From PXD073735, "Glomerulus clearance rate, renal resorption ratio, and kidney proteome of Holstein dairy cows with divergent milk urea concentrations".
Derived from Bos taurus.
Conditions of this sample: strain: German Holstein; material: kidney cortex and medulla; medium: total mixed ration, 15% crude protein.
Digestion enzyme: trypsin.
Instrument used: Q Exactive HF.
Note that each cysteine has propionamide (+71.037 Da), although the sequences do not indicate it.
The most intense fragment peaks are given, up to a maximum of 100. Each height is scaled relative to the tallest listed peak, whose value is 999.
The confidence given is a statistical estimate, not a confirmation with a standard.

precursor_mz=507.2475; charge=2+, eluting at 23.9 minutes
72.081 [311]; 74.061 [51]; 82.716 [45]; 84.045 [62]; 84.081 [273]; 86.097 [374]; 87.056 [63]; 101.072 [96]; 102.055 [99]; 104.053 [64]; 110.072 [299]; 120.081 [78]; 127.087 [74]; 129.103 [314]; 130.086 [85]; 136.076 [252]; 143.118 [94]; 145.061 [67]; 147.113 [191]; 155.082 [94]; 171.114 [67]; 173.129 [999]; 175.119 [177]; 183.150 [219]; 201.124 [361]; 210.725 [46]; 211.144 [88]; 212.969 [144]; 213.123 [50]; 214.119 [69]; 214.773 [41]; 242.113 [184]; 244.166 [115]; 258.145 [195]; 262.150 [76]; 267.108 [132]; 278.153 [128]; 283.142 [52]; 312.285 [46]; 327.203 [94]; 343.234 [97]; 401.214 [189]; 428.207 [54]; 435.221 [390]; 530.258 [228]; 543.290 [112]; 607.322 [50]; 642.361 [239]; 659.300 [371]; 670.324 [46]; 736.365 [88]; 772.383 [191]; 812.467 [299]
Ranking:
* SGPLEEPER (99%)
PTMs: none
Theoretical neutral mass: 1012.4825 Da
Matched intensity: 28%
Backbone bonds with an ion: 6 of 8
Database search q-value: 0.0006
Precursor neutral mass: 1012.480 Da
Order taken from the database: S1-G2, P7-E8
Assignments:
175.119  y1 +R
401.214  y3 +PE
530.258  y4 +E
659.300  y5 +E
772.383  y6 +L
435.221  y7++ +P
145.061  b2 +SG
242.113  b3 +P
214.119  a3
84.045  imm E-H2O
86.097  imm L/I
102.055  imm E
Probable second peptide in the scan: TVGIVGNQPK (2+), giving y1 147.113, b2 201.124, y2 244.166, b3 258.145, y5 543.290, y6 642.361, y8 812.467